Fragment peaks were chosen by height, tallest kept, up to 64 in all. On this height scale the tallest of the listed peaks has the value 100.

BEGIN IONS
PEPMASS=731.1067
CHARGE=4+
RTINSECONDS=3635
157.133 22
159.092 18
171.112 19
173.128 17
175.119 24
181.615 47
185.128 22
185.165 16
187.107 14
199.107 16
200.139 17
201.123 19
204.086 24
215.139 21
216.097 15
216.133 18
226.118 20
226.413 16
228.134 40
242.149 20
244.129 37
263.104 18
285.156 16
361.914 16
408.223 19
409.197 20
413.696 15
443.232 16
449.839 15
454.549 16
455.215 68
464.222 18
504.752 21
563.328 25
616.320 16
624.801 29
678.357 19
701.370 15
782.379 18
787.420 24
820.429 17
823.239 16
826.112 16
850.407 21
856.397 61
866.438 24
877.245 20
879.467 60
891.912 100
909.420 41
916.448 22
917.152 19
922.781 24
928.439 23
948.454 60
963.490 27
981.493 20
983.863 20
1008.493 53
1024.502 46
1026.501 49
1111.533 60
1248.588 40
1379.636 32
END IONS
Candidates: {"(+57.02)-VSIC(+57.02)HTATVIANAFMHSGTTSDQFLR": "55%", "anything else": "45%"}
Marked peaks:
| m/z | ion |
|---|---|
| 157.133 | int(IA-CO) |
| 173.128 | int(SI-CO) |
| 175.119 | y1 |
| 185.128 | int(IA) |
| 201.123 | int(SI) |
| 216.133 | a2 |
| 226.118 | b2-H2O |
| 244.129 | b2 |
| 413.696 | b7++ |
| 455.215 | b8-H2O++ |
| 464.222 | b8++ |
| 504.752 | b9-H2O++ |
| 563.328 | y4 |
| 624.801 | y11++ |
| 678.357 | y5 |
| 856.397 | y15++ |
| 866.438 | y7 |
| 891.912 | y16++ |
| 909.420 | b8-H2O |
| 948.454 | y17++ |
| 1008.493 | b9-H2O |
| 1024.502 | y9 |
| 1026.501 | b9 |
| 1111.533 | y10 |
| 1248.588 | y11 |
| 1379.636 | y12 |

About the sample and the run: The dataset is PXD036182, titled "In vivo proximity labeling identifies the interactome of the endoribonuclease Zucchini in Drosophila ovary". Organism(s): Drosophila melanogaster. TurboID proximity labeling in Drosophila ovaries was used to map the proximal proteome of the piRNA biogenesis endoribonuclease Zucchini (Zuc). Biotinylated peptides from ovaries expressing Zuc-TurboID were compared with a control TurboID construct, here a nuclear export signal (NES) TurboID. Experimental condition: material: ovary; extract: streptavidin-enriched biotinylated peptides. The digesting enzyme was trypsin. The spectra come from Orbitrap Eclipse, and fragmentation was by HCD.